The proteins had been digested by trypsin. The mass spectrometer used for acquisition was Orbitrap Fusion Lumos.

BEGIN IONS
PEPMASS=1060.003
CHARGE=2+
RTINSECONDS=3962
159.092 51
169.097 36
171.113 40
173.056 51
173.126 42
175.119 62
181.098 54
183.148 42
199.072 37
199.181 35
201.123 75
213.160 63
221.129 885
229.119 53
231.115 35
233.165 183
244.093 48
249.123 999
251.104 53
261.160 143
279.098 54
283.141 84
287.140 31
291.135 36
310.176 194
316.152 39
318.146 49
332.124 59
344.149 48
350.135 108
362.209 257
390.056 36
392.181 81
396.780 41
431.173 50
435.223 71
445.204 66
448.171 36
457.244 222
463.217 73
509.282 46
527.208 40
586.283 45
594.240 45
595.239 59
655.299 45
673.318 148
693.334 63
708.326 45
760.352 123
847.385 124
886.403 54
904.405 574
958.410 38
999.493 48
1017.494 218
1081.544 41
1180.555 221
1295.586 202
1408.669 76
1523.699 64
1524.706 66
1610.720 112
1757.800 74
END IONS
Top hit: TFIFSDIDYIGSSSEFYK
Certainty: near certain, 99%
PTMs: none
Chemical formula: C100H139N19O32
Calculated monoisotopic mass: 2117.9834 Da
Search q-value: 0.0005
Labelled peaks:
249.123  b2
221.129  a2
904.405  y8
362.209  b3
457.244  y3
1180.555  y10
1017.494  y9
1295.586  y11
310.176  y2
233.165  internal FI-CO
673.318  y5
261.160  internal FI
847.385  y7
760.352  y6
1610.720  y14
350.135  internal FSD
392.181  internal IDY
1408.669  y12
201.123  internal DI-CO
1757.800  y15
463.217  internal IFSD
1524.706  y13 iso1
1523.699  y13
693.334  b6-H2O
332.124  internal FSD-H2O
886.403  y8-H2O
279.098  internal DY
251.104  internal DY-CO
229.119  internal DI
344.149  internal DID
999.493  y9-H2O
509.282  b4
655.299  y5-H2O
586.283  y4
171.113  internal IG
316.152  internal SDI
231.115  b2-H2O